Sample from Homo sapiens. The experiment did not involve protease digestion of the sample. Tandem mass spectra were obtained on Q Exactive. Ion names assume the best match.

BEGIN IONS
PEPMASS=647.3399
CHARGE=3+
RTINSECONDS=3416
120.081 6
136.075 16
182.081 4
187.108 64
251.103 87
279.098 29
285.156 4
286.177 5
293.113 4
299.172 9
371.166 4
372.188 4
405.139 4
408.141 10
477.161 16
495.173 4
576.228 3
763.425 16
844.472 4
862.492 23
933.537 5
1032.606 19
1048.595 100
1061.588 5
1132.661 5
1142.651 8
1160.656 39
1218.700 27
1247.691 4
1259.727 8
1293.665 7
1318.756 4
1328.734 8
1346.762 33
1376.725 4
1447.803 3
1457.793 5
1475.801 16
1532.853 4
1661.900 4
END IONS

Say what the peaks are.
  120.081 Imm-F
  136.075 Imm-Y
  187.108 y2
  251.103 a2
  279.098 b2
  285.156 int. VQG
  286.177 y3
  293.113 int. YE
  299.172 int. QGL
  372.188 int. SVQG
  408.141 b3
  477.161 b4-18
  495.173 b4
  576.228 b5-18
  763.425 int. PAFRYK
  1048.595 y9
  1218.700 y11
  1346.762 y12
  1532.853 y14
  1661.900 y15

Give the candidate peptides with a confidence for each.
DYESVQGLPAFRYKVPA
Chance of being right: 0.99

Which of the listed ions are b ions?
b2, b3 and b4.

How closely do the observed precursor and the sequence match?
Compared with the calculated m/z (647.3353), the error amounts to +7.2 ppm.

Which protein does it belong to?
Lysosome membrane protein 2 (SCARB2, Q14108), residues 283 to 299.

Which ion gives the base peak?
That peak, m/z 1048.595, is y9: the last 9 residues (PAFRYKVPA), charge 1+.